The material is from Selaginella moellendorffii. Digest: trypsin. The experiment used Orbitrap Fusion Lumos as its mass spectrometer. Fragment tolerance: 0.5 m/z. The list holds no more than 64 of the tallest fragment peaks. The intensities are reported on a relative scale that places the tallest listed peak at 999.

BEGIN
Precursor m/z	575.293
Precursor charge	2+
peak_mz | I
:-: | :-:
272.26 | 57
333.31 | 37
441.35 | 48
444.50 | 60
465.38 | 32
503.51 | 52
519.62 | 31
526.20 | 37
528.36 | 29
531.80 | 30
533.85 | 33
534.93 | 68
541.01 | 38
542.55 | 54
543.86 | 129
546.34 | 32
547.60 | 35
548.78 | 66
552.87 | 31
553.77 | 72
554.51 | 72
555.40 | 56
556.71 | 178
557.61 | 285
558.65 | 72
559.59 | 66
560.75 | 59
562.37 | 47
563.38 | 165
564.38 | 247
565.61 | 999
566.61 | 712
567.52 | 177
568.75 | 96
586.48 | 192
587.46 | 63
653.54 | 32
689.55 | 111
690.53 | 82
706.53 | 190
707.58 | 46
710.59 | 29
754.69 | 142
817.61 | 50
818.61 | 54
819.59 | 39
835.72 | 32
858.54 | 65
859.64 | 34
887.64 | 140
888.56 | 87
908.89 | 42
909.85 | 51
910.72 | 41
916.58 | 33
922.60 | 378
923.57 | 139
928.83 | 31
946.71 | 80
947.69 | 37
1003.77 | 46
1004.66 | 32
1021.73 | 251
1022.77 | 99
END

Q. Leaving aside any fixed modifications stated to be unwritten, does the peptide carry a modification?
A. No modifications to list.

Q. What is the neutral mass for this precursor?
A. By the relation M = (m/z − 1.00728) × 2, M is 1148.571 Da.

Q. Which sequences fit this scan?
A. KVSEPFEEGK
Certainty: secure, 99%

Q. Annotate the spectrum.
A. y3 333.31, y6 706.53, y8 922.60, y9 1021.73, b8 946.71, y6-NH3 689.55, y7-NH3 818.61, y6 isotope 707.58, y8 isotope 923.57, b8 isotope 947.69, y9 isotope 1022.77

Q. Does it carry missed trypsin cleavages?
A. Yes, 1: after K1.

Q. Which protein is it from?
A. Uncharacterized protein (SELMODRAFT_157425, D8SQE0), residues 93 to 102.

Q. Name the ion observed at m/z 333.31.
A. m/z 333.31 represents y3, namely the last 3 residues (EGK), charge 1+.

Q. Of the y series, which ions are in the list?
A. y3, y6, y8 and y9.